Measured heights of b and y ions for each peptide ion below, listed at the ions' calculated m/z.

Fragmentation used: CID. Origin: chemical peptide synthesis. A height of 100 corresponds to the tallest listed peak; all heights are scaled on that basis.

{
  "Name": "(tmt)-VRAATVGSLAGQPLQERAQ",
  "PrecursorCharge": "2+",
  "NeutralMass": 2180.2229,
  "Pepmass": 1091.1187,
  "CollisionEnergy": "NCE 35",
  "mz_values": [329.239,374.215,485.340,503.257,513.770,542.837,556.377,578.356,606.867,627.414,631.316,670.896,719.422,728.462,744.400,775.964,777.915,813.434,827.530,839.994,841.453,848.952,884.552,904.515,927.003,969.511,971.584,982.566,1018.084,1026.533,1097.570,1155.705,1210.654,1212.726,1297.686,1340.785,1354.707,1437.838,1453.776,1550.922,1554.823,1625.861,1678.980,1696.898,1808.023],
  "intensity_values": [1,12,5,5,3,5,6,2,12,3,5,10,3,6,2,2,2,2,8,18,44,1,7,10,9,17,9,100,82,91,10,17,11,20,7,61,35,2,12,11,9,12,7,16,22],
  "ion": ["b1","y3","b2","y4","y9++","b9++","b3","b10++","b11++","b4","y5","b12++","b13++","b5","y6","b14++","y15++","y16++","b6","b15++","y7","y17++","b7","b16++","y18++","y8","b8","b17++","b18++","y9","y10","b10","y11","b11","y12","b12","y13","b13","y14","b14","y15","y16","b15","y17","b16"]
}

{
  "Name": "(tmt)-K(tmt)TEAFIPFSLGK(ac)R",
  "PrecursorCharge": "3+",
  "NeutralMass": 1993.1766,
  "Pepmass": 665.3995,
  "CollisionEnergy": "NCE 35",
  "mz_values": [294.218,345.224,402.246,409.263,423.745,444.781,480.287,515.330,518.316,574.858,587.428,602.362,623.384,653.861,696.918,740.434,749.430,796.976,817.518,825.487,846.483,888.555,910.540,959.567,1035.624,1106.636,1148.708,1177.673],
  "intensity_values": [2,3,4,31,8,31,2,4,88,65,2,16,4,1,4,5,9,2,2,3,100,3,6,7,10,4,14,4],
  "ion": ["b1++","y2","y3","b3++","y7++","b4++","y8++","y4","b5++","b6++","b1","y5","b7++","y11++","b8++","b9++","y6","b10++","b3","b11++","y7","b4","b12++","y8","b5","y9","b6","y10"]
}

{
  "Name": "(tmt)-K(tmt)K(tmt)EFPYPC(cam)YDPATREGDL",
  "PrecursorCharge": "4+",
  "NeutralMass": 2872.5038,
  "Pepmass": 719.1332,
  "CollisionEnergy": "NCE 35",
  "mz_values": [358.581,407.604,429.719,439.955,494.309,526.660,537.368,580.004,589.294,610.902,634.358,659.429,672.700,690.342,697.306,728.730,740.960,761.379,762.413,814.447,857.461,858.432,869.502,876.468,914.810,951.034,973.458,1008.547,1136.522,1393.605],
  "intensity_values": [1,2,5,2,16,2,3,6,1,4,3,1,100,4,12,1,32,3,2,1,1,27,7,2,7,4,6,17,3,2],
  "ion": ["b3+++","b4+++","y8++","b5+++","b6+++","b7+++","b3++","b8+++","y5","b4++","b9+++","b5++","b10+++","y6","y12++","b12+++","b6++","y7","b13+++","b14+++","b15+++","y8","b8++","b16+++","b17+++","b9++","y9","b10++","y10","y12"]
}

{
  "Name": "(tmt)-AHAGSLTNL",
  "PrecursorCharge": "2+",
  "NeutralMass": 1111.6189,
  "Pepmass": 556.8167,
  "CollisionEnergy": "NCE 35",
  "mz_values": [246.145,283.666,301.207,327.182,347.193,383.724,434.248,438.266,460.277,491.269,509.303,547.309,566.325,653.357,675.367,766.441,867.489],
  "intensity_values": [4,2,2,4,5,10,14,9,3,100,6,25,3,6,2,16,8],
  "ion": ["y2","b4++","b1","b5++","y3","b6++","b7++","b2","y4","b8++","b3","y5","b4","b5","y7","b6","b7"]
}

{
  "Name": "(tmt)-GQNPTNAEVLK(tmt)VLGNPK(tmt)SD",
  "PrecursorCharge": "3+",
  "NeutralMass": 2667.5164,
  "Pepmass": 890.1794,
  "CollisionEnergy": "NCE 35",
  "mz_values": [287.192,415.250,529.293,578.335,626.346,675.387,708.435,727.394,764.977,789.430,805.967,814.511,841.437,846.452,855.501,879.032,912.474,914.551,940.554,959.536,971.572,997.575,1022.096,1041.516,1046.102,1058.604,1070.623,1127.644,1140.585,1191.673,1253.669,1268.247,1415.862,1528.946,1610.927,1709.995,1994.144],
  "intensity_values": [3,7,23,3,5,50,14,5,17,15,73,19,26,100,44,3,39,6,28,42,3,82,2,22,2,27,48,13,13,3,11,1,6,4,1,1,1],
  "ion": ["b1","b2","b3","y3","b4","y4","y9++","b5","y10++","y5","b11++","y11++","b6","y6","b12++","y12++","b7","y13++","b14++","y7","y14++","b15++","y15++","b8","b16++","y8","y16++","y17++","b9","y18++","b10","b18++","y9","y10","b11","b12","b15"]
}